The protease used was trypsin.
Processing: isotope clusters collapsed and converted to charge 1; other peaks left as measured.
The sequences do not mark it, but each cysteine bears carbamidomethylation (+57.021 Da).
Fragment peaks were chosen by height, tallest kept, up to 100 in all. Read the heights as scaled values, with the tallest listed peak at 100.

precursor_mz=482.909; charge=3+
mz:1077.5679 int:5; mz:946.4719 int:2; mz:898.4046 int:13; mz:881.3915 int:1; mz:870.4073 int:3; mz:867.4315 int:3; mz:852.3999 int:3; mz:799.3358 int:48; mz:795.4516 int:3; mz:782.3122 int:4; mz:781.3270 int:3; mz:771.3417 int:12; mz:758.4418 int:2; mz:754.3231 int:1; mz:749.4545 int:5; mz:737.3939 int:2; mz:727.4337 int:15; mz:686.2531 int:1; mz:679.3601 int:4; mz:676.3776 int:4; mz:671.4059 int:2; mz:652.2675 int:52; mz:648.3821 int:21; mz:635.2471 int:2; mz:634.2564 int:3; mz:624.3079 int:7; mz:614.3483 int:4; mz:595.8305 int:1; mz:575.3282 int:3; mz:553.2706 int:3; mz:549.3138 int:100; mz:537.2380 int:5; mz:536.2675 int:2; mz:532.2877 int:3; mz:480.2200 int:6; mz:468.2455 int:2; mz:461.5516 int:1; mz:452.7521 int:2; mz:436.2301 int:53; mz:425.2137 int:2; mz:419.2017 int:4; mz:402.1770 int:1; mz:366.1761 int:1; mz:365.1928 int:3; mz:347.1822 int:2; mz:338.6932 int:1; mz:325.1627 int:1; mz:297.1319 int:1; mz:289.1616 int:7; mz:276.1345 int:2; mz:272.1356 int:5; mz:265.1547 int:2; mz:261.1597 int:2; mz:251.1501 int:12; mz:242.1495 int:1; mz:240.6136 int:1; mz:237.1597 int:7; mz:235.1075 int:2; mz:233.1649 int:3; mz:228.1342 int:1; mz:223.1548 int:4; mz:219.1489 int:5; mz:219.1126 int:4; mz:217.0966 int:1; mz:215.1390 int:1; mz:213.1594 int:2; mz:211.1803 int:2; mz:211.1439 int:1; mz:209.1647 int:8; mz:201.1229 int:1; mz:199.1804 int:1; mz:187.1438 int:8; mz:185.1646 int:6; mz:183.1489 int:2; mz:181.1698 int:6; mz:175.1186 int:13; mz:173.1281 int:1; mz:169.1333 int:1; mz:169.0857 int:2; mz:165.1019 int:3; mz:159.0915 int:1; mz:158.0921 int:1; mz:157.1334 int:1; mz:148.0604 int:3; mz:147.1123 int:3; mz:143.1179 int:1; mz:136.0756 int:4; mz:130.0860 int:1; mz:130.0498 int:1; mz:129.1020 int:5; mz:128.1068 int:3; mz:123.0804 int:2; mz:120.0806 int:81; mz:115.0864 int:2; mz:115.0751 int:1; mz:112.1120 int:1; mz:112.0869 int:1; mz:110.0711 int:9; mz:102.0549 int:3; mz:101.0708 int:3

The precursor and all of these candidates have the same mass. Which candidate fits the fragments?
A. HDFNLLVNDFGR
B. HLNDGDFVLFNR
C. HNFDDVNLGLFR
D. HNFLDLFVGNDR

HLNDGDFVLFNR, listed as B.

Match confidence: near certain
Interpreted peaks:
m/z 110.0711: imm(H)
m/z 112.0869: imm(R-NH3)
m/z 120.0806: imm(F)
m/z 158.0921: y1-NH3
m/z 175.1186: y1
m/z 185.1646: int VL-CO
m/z 213.1594: int VL
m/z 223.1548: a2
m/z 228.1342: int LN
m/z 233.1649: int LF-CO
m/z 240.6136: b4(2+)
m/z 251.1501: b2
m/z 261.1597: int LF
m/z 272.1356: y2-NH3
m/z 289.1616: y2
m/z 347.1822: b3-H2O
m/z 365.1928: b3
m/z 419.2017: y3-NH3
m/z 436.2301: y3
m/z 480.2200: b4
m/z 532.2877: y4-NH3
m/z 537.2380: b5
m/z 549.3138: y4
m/z 634.2564: b6-H2O
m/z 635.2471: b6-NH3
m/z 648.3821: y5
m/z 652.2675: b6
m/z 771.3417: a7
m/z 781.3270: b7-H2O
m/z 782.3122: b7-NH3
m/z 795.4516: y6
m/z 799.3358: b7
m/z 870.4073: a8
m/z 898.4046: b8